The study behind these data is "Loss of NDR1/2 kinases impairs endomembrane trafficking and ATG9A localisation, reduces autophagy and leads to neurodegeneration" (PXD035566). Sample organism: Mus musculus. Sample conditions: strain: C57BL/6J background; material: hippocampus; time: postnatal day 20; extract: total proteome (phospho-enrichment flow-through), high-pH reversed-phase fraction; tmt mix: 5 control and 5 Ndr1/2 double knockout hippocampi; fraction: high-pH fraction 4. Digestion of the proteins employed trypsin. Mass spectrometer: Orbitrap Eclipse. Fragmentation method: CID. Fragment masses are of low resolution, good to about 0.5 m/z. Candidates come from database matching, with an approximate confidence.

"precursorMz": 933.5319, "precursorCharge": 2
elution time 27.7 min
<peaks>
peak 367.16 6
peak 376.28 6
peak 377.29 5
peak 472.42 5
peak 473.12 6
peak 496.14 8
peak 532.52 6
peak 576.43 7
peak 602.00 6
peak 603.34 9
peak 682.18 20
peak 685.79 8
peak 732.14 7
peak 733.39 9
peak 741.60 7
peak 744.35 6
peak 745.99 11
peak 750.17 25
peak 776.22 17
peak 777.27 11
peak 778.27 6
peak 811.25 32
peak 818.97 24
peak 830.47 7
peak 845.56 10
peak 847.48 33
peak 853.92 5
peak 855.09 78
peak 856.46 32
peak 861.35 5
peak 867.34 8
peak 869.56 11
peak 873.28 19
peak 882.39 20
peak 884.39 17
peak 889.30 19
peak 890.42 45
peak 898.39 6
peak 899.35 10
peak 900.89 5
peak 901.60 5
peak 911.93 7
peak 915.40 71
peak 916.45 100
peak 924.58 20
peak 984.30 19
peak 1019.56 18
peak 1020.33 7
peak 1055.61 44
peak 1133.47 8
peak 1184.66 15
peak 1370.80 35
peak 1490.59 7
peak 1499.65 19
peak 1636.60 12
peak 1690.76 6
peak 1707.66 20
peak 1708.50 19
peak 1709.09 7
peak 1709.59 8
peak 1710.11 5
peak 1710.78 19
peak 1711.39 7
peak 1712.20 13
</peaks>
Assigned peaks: y1 376.28, y2 733.39, y3 847.48, y4 984.30, y5 1055.61, y6 1184.66, y7 1370.80, y7 2+ 685.79, y8 1499.65, b1 367.16, b2 496.14, b3 682.18, b4 811.25, b5 882.39, b6 1019.56, b7 1133.47, b8 1490.59, b8 2+ 745.99, y3-NH3 830.47, prec-H2O 2+ 924.58
Assignment: [+229.1629]-HEWEAHNK[+229.1629]K[+229.1629] (confidence 99%)
Chemical formula: C76[13C]12H135N20[15N]3O21 | Mass error: -1.3 ppm | Cleavages seen: 8 of 8 | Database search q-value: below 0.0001 | Taxon: Mus musculus | Neutral mass: 1865.049 Da | Order not shown by the fragments: none